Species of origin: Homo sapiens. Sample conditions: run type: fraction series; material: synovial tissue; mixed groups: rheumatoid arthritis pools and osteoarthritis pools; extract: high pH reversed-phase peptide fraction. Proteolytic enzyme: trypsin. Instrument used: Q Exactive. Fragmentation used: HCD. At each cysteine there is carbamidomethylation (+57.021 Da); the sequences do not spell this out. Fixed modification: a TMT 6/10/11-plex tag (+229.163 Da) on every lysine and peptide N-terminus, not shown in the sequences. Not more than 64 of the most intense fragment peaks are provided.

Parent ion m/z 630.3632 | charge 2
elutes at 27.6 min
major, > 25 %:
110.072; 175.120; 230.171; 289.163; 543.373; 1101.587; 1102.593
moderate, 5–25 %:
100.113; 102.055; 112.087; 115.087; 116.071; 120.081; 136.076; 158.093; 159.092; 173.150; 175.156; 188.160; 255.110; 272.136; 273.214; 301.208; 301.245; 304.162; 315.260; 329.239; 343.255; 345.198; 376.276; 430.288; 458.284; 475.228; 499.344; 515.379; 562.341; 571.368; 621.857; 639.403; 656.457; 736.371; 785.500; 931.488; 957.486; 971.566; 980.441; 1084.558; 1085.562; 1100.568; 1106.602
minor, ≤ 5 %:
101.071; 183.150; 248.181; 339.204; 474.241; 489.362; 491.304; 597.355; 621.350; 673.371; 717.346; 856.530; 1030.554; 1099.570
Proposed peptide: VTILEADNR
Estimated confidence: firm
Lower-ranked matches: none close
Formula: C51[13C]4H95N14[15N]O18
Theoretical neutral mass: 1258.7084 Da
Precursor error: +2.7 ppm
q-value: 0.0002
Neutral mass: 1258.712 Da
Order not shown by the fragments: none
Ions assigned:
230.171 intact tag
289.163 y2
175.120 y1
543.373 b3
272.136 y2-17
430.288 b2
971.566 b7
329.239 b1
301.245 a1
931.488 y8
785.500 b5
656.457 b4
158.093 y1-17
112.087 imm. R-17
102.055 imm. E
475.228 y4
621.857 precursor-17^2
515.379 a3
856.530 b6